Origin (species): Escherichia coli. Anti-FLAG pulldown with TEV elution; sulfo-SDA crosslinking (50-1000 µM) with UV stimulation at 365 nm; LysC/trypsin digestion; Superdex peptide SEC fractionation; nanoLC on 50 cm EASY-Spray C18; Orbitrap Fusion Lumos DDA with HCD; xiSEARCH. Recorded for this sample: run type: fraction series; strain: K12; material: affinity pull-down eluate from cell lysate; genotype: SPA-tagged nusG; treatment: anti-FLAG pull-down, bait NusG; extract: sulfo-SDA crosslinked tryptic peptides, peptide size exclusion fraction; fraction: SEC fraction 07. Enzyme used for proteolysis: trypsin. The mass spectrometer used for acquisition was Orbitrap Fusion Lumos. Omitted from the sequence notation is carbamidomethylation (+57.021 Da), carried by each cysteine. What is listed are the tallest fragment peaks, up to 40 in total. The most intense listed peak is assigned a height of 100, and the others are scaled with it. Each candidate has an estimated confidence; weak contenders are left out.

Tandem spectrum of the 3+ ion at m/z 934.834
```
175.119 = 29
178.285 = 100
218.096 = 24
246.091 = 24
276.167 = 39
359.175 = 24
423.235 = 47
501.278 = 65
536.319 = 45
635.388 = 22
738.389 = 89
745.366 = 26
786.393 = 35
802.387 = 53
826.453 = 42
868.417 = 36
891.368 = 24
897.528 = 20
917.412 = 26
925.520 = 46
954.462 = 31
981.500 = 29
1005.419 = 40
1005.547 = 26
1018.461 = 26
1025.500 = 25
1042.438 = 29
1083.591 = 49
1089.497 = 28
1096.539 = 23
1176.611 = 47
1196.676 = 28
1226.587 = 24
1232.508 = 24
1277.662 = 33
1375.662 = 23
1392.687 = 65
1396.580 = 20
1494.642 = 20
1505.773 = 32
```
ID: IRQNASGVVTGLTIDTGNNQQVLFTR
Assignment confidence: confident
PTMs: none
Share of listed intensity explained: 41%
Protein: Cell division protein YtfB (ytfB, P39310)
Order not shown by the fragments: I1-V8, T10-G11, G17-N18, N19-Q21
Explained peaks:
* 175.119 = y1
* 276.167 = y2
* 423.235 = y3
* 536.319 = y4
* 635.388 = y5
* 1005.547 = y8
* 1176.611 = y10
* 1277.662 = y11
* 1392.687 = y12
* 1505.773 = y13
* 826.453 = b8
* 925.520 = b9
* 1083.591 = b11
* 1196.676 = b12
* 1375.662 = y12-NH3
* 897.528 = a9